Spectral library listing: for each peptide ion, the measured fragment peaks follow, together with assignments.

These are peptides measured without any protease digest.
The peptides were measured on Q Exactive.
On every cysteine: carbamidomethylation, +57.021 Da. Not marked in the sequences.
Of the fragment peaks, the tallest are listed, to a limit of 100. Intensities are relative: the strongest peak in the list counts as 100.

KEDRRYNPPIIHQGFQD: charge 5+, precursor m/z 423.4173
BEGIN PEAKS
141.066[2]
155.082[2]
155.093[3]
158.093[3] "internal QG-CO"
166.062[2]
173.129[2]
177.103[2]
181.061[18]
186.088[7] "internal QG"
199.072[8]
227.066[22]
245.077[40] "y2-NH3"
249.099[2]
251.150[16] "internal IH"
263.140[2]
266.125[8] "internal HQ"
287.151[6]
305.161[2]
306.119[5]
315.823[7]
323.147[2] "internal HQG"
338.844[5]
344.518[3]
348.174[10]
351.141[7]
353.175[3]
353.849[14] "b8+++"
371.193[2]
379.209[5] "internal IHQ"
380.709[15]
386.200[8] "b9+++"
401.469[3]
403.699[5]
408.467[6]
411.467[2]
412.724[5]
416.213[2] "b6-NH3++"
417.696[37]
426.980[3]
436.231[3] "internal IHQG"
440.226[3]
442.220[5]
444.915[6]
448.235[5]
452.741[5]
459.234[7]
464.718[6]
466.223[17]
473.231[56] "b7-NH3++"
481.744[43] "b7++"
501.270[3]
501.600[8]
505.799[3]
506.770[5]
507.276[24] "b12+++"
512.952[21]
514.749[2]
520.598[2]
521.757[7] "b8-NH3++"
526.271[3]
530.271[9] "b8++"
538.277[2]
544.287[3]
549.316[3]
549.963[21] "b13+++"
553.309[3]
555.305[6]
559.333[8]
559.636[2]
562.967[3]
563.295[22]
568.969[64] "b14+++"
570.280[2] "b9-NH3++"
571.291[12]
574.333[2]
577.310[2]
578.799[8] "b9++"
602.983[3]
603.655[2]
608.662[7]
609.329[8]
612.828[9]
618.324[5]
621.342[30]
624.336[2]
626.826[28] "b10-NH3++"
631.842[3]
634.847[6]
635.340[60] "b10++"
669.373[13]
677.883[40]
683.369[27] "b11-NH3++"
691.881[100] "b11++"
696.361[9]
719.346[2]
738.409[7]
746.414[12]
751.899[5] "b12-NH3++"
760.410[57] "b12++"
852.954[2] "b14++"
END PEAKS
Posterior probability: 95%

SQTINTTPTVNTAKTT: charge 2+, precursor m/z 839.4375
BEGIN PEAKS
181.061[12]
187.144[25]
199.071[6] "b2-NH3"
200.140[6] "internal AK"
204.087[14]
216.098[90] "b2"
282.110[7]
299.135[84] "b3-H2O"
317.145[53] "b3"
349.208[25] "y3"
384.225[8]
402.235[9] "y4-H2O"
412.220[56] "b4-H2O"
495.256[8]
513.268[8] "internal PTVNT"
514.225[9]
566.295[9]
584.304[14] "internal PTVNTA"
635.336[13] "y6"
712.400[25]
728.357[11] "b7-H2O"
742.556[12]
932.505[100] "y9"
1033.557[30] "y10"
1134.599[24] "y11"
1248.645[70] "y12"
1462.778[13] "y14"
END PEAKS
Posterior probability: 99%

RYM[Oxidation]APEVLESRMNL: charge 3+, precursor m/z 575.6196
BEGIN PEAKS
141.102[2] "internal AP-CO"
156.077[7]
157.134[11]
159.077[2]
159.092[6]
169.097[4] "internal AP"
169.134[2]
171.113[2]
173.092[8]
173.129[5]
175.087[2]
185.092[6]
185.129[8]
185.165[3] "internal VL-CO"
187.108[5]
191.118[3]
197.129[5]
199.108[7] "internal PE-CO"
199.180[2]
209.104[2]
213.160[2] "internal VL"
215.139[8]
221.077[2]
227.102[16] "internal PE"
227.114[5]
229.118[3] "y2-NH3"
230.078[3]
234.107[8] "b3++"
235.144[5]
242.150[3]
247.107[2]
263.139[2]
269.626[3] "b4++"
272.156[2]
280.165[2]
284.124[2]
298.140[2] "internal APE"
318.152[2] "b5++"
338.146[3]
350.147[5]
368.157[12]
382.674[2] "b6++"
439.194[2]
446.252[2]
467.207[10] "b3"
474.247[5] "b4-CH4SO"
475.775[3]
486.268[2] "internal LESR"
490.208[6]
495.231[2]
502.584[2]
507.233[3]
510.249[18] "a4"
533.286[7] "y4"
536.247[8]
538.245[41] "b4"
561.337[2]
586.301[2]
603.293[2] "y5-NH3"
615.347[3]
618.264[2]
619.252[7]
620.319[52] "y5"
623.280[2]
635.317[2]
636.276[10]
642.838[2]
655.319[2]
666.351[2]
672.344[13]
674.840[2] "b11++"
699.335[10]
700.341[35] "b6-CH4SO"
704.843[6]
720.331[6]
731.350[11] "y6-H2O"
736.344[11] "a6"
749.362[93] "y6"
753.374[6]
754.426[11]
764.340[100] "b6"
765.874[9]
771.407[11]
783.380[2]
797.381[3] "b13++"
797.873[15]
799.409[10] "b7-CH4SO"
817.399[2]
835.412[11] "a7"
844.429[2] "y7-H2O"
845.412[5]
858.471[2]
862.445[49] "y7"
863.401[41] "b7"
934.464[2]
950.547[10]
961.515[9] "y8"
976.487[8] "b8"
1090.559[2] "y9"
1171.562[3]
END PEAKS
Posterior probability: 99%

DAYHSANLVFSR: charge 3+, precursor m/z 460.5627
BEGIN PEAKS
155.082[3]
155.093[1]
155.118[1]
158.093[8] "y1-NH3"
166.061[2]
169.061[2] "b2-H2O"
169.134[2]
171.113[1]
173.093[4]
175.119[29] "y1"
183.113[1]
183.150[2]
185.103[2]
199.108[2]
200.140[2]
205.114[2] "y3++"
213.087[2]
216.123[2]
219.149[2]
225.043[2]
225.098[2] "internal HS"
227.103[2]
235.108[3] "internal AY"
235.144[3]
239.114[2]
245.126[8] "y2-NH3"
251.103[2]
251.151[8]
262.152[14] "y2"
276.111[3]
301.131[8] "internal YH"
335.133[3]
343.645[3]
357.645[2]
391.209[8] "y3-H2O"
409.193[4]
409.220[100] "y3"
414.189[2]
417.697[10]
450.495[2]
466.226[2]
470.748[3]
473.253[2]
476.283[12]
487.193[13] "b4"
489.760[2]
508.288[28] "y4"
523.264[4]
551.218[6]
557.296[7]
573.243[2]
613.343[3]
614.340[7]
621.373[3] "y5"
627.253[11] "b6-H2O"
627.834[12]
632.741[2]
644.819[3]
645.264[9] "b6"
664.294[2]
696.366[3]
714.284[9]
714.390[3]
731.312[7] "a7"
741.295[3] "b7-H2O"
759.306[38] "b7"
839.435[3]
844.395[3] "a8"
855.370[2] "b8-NH3"
872.392[17] "b8"
893.486[3] "y8"
END PEAKS
Posterior probability: 99%

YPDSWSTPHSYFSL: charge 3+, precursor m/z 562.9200
BEGIN PEAKS
141.103[6]
147.044[27]
154.074[9]
155.118[12]
159.092[43] "immonium W"
166.061[6]
169.134[5]
170.060[44]
173.129[54]
185.092[15] "internal PD-CO"
187.108[7]
201.124[29] "y2-H2O"
207.114[7] "internal FS-CO"
207.124[14] "internal PH-CO"
213.087[86] "internal PD"
215.139[26]
216.102[11]
219.134[100] "y2"
225.099[8] "internal HS"
233.104[8]
233.128[100] "a2"
235.108[15] "internal FS"
235.119[51] "internal PH"
252.147[8]
256.108[7]
261.124[34] "b2"
282.108[13] "internal PDS-H2O"
300.119[44] "internal PDS"
304.141[13] "internal PHS-H2O"
317.145[10]
322.151[10] "internal PHS"
330.181[7]
342.157[8]
376.150[32] "b3"
393.178[9]
420.659[8]
423.198[15] "internal STPH"
435.188[14] "a4"
463.182[29] "b4"
467.205[9]
480.208[14]
489.208[44]
498.215[22]
522.234[12]
522.734[25]
536.232[57] "b9++"
557.246[11] "precursor-NH3+++"
564.742[9]
569.734[12]
570.742[99] "b10-H2O++"
579.746[41] "b10++"
621.268[10]
632.281[15] "internal PHSYF"
638.270[15]
647.008[10]
647.281[34]
651.266[13]
652.272[32] "b11-H2O++"
661.274[10] "b11++"
701.304[14]
742.385[13]
770.327[10]
850.410[25] "y7"
889.384[15]
1096.511[13]
END PEAKS
Posterior probability: 99%